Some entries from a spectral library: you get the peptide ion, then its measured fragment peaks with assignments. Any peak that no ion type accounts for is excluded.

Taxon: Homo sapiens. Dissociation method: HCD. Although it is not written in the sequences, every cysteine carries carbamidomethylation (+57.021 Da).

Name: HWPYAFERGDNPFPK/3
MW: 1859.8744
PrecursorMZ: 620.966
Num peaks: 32
101.107 3 imm(K)
110.071 76 imm(H)
120.081 6 imm(F)
129.102 18 y1-H2O
130.086 6 y1-NH3
136.075 3 imm(Y)
147.113 17 y1
159.091 27 imm(W)
226.155 19 y2-H2O
233.128 8 internal PY-CO
244.165 88 y2
261.123 5 internal PY
296.150 100 a2
306.134 4 b2-H2O
324.145 100 b2
332.159 5 internal PYA
391.235 3 y3
488.286 4 y4
602.330 7 y5
630.284 3 b10++
639.313 4 y11++
655.298 3 b5
687.303 29 b11++
720.849 4 y12++
760.370 2 y13-H2O++
760.862 3 y13-NH3++
769.374 68 y13++
809.366 4 b13++
862.413 10 y14++
862.914 14 y14++ isotope
1206.591 2 y10
1277.614 3 y11
Confidence: 0.99